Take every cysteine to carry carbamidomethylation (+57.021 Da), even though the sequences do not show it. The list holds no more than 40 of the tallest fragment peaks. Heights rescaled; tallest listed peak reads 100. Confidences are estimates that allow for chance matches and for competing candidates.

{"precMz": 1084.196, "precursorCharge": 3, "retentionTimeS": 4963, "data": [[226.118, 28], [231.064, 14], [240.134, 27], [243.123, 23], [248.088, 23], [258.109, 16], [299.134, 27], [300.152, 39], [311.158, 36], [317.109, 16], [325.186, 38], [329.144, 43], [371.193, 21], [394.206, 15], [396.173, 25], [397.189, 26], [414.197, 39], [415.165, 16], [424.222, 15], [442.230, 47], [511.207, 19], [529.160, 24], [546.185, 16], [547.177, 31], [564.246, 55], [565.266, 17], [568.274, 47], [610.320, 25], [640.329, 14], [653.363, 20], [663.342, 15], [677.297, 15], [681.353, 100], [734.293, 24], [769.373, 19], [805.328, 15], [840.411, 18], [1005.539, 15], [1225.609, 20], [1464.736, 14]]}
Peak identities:
m/z 248.09: y2 +ND
m/z 734.29: y8
m/z 805.33: y9 +A
m/z 329.14: b4
m/z 442.23: b5 +L
m/z 610.32: b7 +PA
m/z 681.35: b8 +A
m/z 1005.54: b11 +PQV
m/z 231.06: y2-NH3
m/z 546.19: y6-H2O
m/z 424.22: b5-H2O
m/z 663.34: b8-H2O
m/z 653.36: a8
m/z 240.13: int. PAA
m/z 258.11: int. AGE
m/z 317.11: int. SDN
m/z 325.19: int. PQV
m/z 371.19: int. AGEL
m/z 640.33: int. PQVSVE
Likeliest peptide: AAGELPAAPQVSVEEASANLAELLNAGLGGSDND
ID confidence: tentative

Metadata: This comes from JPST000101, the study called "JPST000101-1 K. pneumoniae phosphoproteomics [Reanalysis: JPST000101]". Taxon: Klebsiella pneumoniae. Conditions of this sample: extract: phosphopeptide enrichment. Enzyme: trypsin. Instrument = TripleTOF 5600.